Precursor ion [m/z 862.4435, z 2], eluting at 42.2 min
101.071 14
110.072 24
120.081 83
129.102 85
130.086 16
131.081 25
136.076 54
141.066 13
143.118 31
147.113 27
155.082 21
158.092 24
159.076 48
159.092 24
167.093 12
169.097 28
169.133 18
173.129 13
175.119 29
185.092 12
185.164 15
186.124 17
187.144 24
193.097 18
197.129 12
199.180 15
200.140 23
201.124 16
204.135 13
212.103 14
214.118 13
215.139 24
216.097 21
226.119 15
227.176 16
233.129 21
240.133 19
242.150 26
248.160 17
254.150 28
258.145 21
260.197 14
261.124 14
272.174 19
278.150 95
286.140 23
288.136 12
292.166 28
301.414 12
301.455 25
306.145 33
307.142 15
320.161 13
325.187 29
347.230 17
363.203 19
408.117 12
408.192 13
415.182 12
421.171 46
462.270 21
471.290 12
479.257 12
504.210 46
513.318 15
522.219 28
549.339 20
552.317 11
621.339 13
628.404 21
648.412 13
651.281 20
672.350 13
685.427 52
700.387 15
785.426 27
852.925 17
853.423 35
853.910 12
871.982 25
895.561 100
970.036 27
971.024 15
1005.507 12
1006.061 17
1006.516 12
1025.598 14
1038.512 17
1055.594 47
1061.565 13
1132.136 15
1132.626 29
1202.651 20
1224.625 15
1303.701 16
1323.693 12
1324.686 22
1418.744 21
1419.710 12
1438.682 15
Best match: [Carbamidomethyl]-TFDTFC[Carbamidomethyl]PLGPALVTK, very likely, 90%
Modified residues: carbamidomethylation on the N-terminus and carbamidomethylation on C6
Formula: C79H122N18O23S
Theoretical neutral mass: 1722.8651 Da
Error: +4.3 ppm
Share of listed intensity explained: 39%
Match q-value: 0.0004
Species: Equus caballus
Neutral mass: 1722.872 Da
Fragment matches: F immonium = 120.08 | y1-H2O+ = 129.10 | y1-NH3+ = 130.09 | a1+ = 131.08 | y1+ = 147.11 | b1+ = 159.08 | GPA internal = 226.12 | y2+ = 248.16 | a2+ = 278.15 | b2-H2O+ = 288.14 | b2+ = 306.15 | y3+ = 347.23 | b3+ = 421.17 | b4-H2O+ = 504.21 | b4+ = 522.22 | PLGPAL internal = 549.34 | y6+ = 628.40 | b5-H2O+ = 651.28 | y7+ = 685.43 | y9+ = 895.56 | y10+ = 1055.59 | y11+ = 1202.65 | y12+ = 1303.70 | y13+ = 1418.74

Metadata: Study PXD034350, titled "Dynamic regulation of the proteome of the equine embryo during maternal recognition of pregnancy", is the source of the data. The origin of the sample is Equus caballus. Recorded for this sample: material: embryo (conceptus). Cleaved with trypsin. Acquisition details: instrument Q Exactive HF, fragmentation HCD.